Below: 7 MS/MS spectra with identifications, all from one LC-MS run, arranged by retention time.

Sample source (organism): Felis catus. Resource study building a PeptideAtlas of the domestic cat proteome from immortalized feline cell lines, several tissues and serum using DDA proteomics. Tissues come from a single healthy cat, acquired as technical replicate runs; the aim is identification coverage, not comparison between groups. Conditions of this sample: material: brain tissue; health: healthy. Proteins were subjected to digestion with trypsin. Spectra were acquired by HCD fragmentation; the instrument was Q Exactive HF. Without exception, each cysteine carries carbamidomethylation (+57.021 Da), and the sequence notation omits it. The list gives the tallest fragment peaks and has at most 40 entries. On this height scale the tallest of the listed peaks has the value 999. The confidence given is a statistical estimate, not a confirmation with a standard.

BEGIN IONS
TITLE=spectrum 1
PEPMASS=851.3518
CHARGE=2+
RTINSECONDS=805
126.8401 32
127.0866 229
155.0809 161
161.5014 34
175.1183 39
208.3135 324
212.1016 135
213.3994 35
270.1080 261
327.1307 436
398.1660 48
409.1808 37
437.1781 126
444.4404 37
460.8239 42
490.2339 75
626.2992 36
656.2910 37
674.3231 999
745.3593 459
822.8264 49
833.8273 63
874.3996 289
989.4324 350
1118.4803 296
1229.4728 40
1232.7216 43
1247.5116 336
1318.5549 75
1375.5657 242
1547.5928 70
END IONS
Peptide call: GPGDGAEEDEAPSGGSGGR 99%
Modified residues: none | Precursor neutral mass: 1700.689 Da
Marked peaks: 674.3231 y8 | 745.3593 y9 | 327.1307 b4 | 989.4324 y11 | 1247.5116 y13 | 1118.4803 y12 | 874.3996 y10 | 270.1080 internal-PGD | 1375.5657 y15 | 127.0866 a2 | 155.0809 b2 | 212.1016 b3 | 437.1781 b6-H2O | 1318.5549 y14 | 490.2339 y6 | 1547.5928 y17 | 822.8264 y18++ | 398.1660 internal-PGDGA | 175.1183 y1

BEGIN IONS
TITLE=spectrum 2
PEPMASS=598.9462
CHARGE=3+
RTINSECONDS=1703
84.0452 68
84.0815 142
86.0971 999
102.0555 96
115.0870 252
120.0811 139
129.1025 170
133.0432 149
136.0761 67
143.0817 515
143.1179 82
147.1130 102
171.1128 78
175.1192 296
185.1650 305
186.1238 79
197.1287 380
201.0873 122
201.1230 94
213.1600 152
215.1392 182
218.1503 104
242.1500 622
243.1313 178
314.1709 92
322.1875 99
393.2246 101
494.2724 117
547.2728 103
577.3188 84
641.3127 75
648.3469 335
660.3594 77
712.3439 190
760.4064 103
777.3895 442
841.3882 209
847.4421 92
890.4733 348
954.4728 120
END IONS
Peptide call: KM[Oxidation]EDGVGCLEIAEEAK 90%
Modified residues: oxidation on M2 | Precursor neutral mass: 1793.817 Da
Marked peaks: 86.0971 L/I immonium | 129.1025 y1-H2O | 133.0432 C(cam) immonium | 84.0815 K-NH3 immonium | 218.1503 y2 | 547.2728 y5 | 147.1130 y1 | 102.0555 E immonium | 201.1230 y2-NH3 | 660.3594 y6 | 84.0452 E-H2O immonium
Likely co-fragmented peptide: AAVLEAM[Oxidation]TAFR (2+, m/z 598.31): 143.0817 b2 | 175.1192 y1 | 242.1500 b3 | 322.1875 y2 | 393.2246 y3 | 494.2724 y4 | 712.3439 y6 | 841.3882 y7 | 954.4728 y8

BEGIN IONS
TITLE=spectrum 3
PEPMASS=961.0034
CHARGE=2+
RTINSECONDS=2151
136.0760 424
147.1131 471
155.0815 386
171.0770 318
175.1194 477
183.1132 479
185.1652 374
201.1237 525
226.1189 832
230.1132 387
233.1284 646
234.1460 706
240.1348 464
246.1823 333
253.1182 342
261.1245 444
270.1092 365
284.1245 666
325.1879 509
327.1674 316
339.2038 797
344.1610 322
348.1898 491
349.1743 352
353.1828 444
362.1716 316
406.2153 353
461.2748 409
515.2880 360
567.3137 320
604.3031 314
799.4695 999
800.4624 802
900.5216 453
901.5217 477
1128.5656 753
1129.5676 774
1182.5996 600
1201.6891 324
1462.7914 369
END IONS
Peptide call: LSGSNPYTTVTPQIINSK picked at isotope +1 90%
Modified residues: none | Precursor neutral mass: 1919.992 Da (M+1 peak)
Marked peaks: 799.4695 y7 | 339.2038 internal-PQI | 234.1460 y2 | 201.1237 b2 | 348.1898 y3 | 183.1132 b2-H2O | 901.5217 y8 isotope | 147.1131 y1 | 240.1348 b3-H2O | 900.5216 y8 | 136.0760 Y immonium | 461.2748 y4 | 1201.6891 y11 | 344.1610 internal-PYT-H2O | 327.1674 b4-H2O | 362.1716 internal-PYT

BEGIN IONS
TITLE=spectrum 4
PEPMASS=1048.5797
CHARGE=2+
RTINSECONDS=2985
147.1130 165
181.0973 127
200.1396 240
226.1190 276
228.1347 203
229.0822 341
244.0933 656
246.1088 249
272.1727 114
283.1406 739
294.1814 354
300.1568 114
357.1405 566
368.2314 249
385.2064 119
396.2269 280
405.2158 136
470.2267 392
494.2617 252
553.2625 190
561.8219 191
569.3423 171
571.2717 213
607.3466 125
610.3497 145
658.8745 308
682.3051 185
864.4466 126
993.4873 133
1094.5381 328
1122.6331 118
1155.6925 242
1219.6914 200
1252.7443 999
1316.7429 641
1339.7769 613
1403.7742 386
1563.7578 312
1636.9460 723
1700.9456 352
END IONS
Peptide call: GPQLPTVSPPPPVM[Oxidation]IPTVPR 90%
Modified residues: oxidation on M14 | Precursor neutral mass: 2095.145 Da
Marked peaks: 1252.7443 y12-CH4SO | 283.1406 b3 | 1636.9460 y16-CH4SO | 1316.7429 y12 | 1339.7769 y13-CH4SO | 1403.7742 y13 | 294.1814 internal-PPV | 1700.9456 y16 | 658.8745 y12++ | 396.2269 b4 | 368.2314 a4 | 1155.6925 y11-CH4SO | 1219.6914 y11 | 561.8219 y10++ | 569.3423 y5 | 610.3497 y11++ | 385.2064 internal-PTVS | 1122.6331 y10 | 272.1727 y2

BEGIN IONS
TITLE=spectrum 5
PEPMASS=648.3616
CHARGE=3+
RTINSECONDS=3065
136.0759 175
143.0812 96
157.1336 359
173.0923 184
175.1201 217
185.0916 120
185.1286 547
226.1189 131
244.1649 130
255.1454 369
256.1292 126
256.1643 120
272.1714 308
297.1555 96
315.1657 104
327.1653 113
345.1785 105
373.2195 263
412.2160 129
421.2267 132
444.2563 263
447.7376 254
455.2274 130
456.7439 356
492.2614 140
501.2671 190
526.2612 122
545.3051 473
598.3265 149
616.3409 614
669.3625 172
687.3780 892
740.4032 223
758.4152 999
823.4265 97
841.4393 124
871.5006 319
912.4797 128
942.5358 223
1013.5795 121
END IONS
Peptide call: IATTAASAATAAAIAAATATPR 99%
Modified residues: none | Precursor neutral mass: 1942.063 Da
Marked peaks: 758.4152 b9 | 687.3780 b8 | 616.3409 b7 | 185.1286 b2 | 545.3051 y5 | 255.1454 y2-NH3 | 157.1336 a2 | 871.5006 y9 | 272.1714 y2 | 373.2195 y3 | 444.2563 y4 | 740.4032 b9-H2O | 942.5358 y10 | 175.1201 y1 | 173.0923 internal-AT | 669.3625 b8-H2O | 598.3265 b7-H2O | 912.4797 b11-H2O | 841.4393 b10-H2O | 1013.5795 y11 | 256.1643 internal-AAI | 345.1785 internal-ATTA | 315.1657 internal-AATA | 143.0812 internal-AA

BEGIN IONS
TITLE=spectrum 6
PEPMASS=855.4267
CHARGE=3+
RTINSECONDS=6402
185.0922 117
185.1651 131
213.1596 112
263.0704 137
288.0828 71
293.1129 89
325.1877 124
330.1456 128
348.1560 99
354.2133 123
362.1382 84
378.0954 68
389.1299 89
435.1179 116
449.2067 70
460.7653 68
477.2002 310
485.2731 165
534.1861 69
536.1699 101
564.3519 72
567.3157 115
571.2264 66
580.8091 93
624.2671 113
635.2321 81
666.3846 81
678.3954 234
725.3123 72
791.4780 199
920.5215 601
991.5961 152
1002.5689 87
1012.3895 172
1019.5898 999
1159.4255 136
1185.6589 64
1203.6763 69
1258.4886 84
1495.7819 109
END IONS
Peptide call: KGPAPLNLEVPSYEFTGDDM[Oxidation]VIVG 90%
Modified residues: oxidation on M20 | Precursor neutral mass: 2563.258 Da
Marked peaks: 1019.5898 b10 | 920.5215 b9 | 477.2002 internal-PSYE | 678.3954 b7 | 791.4780 b8 | 991.5961 a10 | 263.0704 internal-DM[Oxidation] | 185.1651 internal-VI-CO | 330.1456 internal-PSY-H2O | 325.1877 internal-PLN | 354.2133 b4 | 185.0922 internal-PS | 435.1179 internal-GDDM[Oxidation] | 567.3157 internal-PLNLE | 624.2671 internal-PSYEF | 213.1596 internal-VI | 1495.7819 b14 | 348.1560 internal-PSY | 389.1299 internal-TGDD | 293.1129 internal-YE | 1002.5689 b10-NH3 | 362.1382 internal-DM[Oxidation]V | 666.3846 internal-PLNLEV | 725.3123 internal-PSYEFT | 564.3519 b6 | 288.0828 internal-GDD | 1203.6763 b12 | 378.0954 internal-DDM[Oxidation] | 460.7653 b9++ | 1185.6589 b12-H2O

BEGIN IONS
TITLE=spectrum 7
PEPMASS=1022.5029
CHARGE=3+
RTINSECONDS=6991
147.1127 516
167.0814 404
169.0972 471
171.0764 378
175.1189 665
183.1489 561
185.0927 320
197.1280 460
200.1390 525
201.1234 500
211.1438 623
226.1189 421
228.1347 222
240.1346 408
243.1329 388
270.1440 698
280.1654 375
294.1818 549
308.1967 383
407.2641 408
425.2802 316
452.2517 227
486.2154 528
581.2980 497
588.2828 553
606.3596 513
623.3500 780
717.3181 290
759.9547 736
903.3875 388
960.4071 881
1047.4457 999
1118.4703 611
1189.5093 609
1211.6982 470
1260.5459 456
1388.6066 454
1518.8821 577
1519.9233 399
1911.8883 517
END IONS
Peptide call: SSLESIPLTLLPAAAAAAGAAAASGGEEGGGGAGGR 90%
Modified residues: none | Precursor neutral mass: 3064.487 Da
Marked peaks: 1047.4457 y13 | 960.4071 y12 | 270.1440 b3-H2O | 175.1189 y1 | 1118.4703 y14 | 1189.5093 y15 | 588.2828 y8 | 486.2154 b5-H2O | 1911.8883 y25 | 1260.5459 y16 | 1388.6066 y18 | 240.1346 internal-PAA | 903.3875 y11 | 717.3181 y9